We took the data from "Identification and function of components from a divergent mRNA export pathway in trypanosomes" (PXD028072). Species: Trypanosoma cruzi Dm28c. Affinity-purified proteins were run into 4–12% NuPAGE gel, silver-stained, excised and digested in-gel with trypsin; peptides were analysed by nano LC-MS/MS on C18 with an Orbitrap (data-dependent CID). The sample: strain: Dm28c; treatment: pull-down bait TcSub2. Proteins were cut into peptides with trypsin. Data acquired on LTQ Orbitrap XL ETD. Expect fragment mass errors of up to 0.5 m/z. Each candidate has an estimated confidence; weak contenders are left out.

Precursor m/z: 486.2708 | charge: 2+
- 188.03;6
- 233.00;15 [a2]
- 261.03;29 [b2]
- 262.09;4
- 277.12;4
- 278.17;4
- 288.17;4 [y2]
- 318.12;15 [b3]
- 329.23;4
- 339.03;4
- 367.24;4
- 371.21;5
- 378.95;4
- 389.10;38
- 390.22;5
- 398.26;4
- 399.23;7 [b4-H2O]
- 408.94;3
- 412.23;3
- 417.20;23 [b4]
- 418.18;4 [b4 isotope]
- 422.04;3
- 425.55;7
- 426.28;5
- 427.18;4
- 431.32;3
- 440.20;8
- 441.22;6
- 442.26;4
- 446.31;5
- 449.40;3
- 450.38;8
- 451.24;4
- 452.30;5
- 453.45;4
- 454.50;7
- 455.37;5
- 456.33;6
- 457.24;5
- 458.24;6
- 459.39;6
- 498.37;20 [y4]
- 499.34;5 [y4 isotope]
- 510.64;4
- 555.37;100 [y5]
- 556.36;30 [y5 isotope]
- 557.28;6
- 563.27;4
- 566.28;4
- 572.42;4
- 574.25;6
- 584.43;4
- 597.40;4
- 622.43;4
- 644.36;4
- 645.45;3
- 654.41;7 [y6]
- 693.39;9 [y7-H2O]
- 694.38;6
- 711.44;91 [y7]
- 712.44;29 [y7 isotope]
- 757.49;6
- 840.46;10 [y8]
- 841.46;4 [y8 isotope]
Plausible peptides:
- MEGVGPILR (99%)
PTMs: none | Formula: C42H74N12O12S | Precursor mass error: +0.1 ppm | Explained intensity: 61% | Bond coverage: 6 of 8 | Observed mass: 970.527 Da | Order not fixed by the main ion series: P6-I7, L8-R9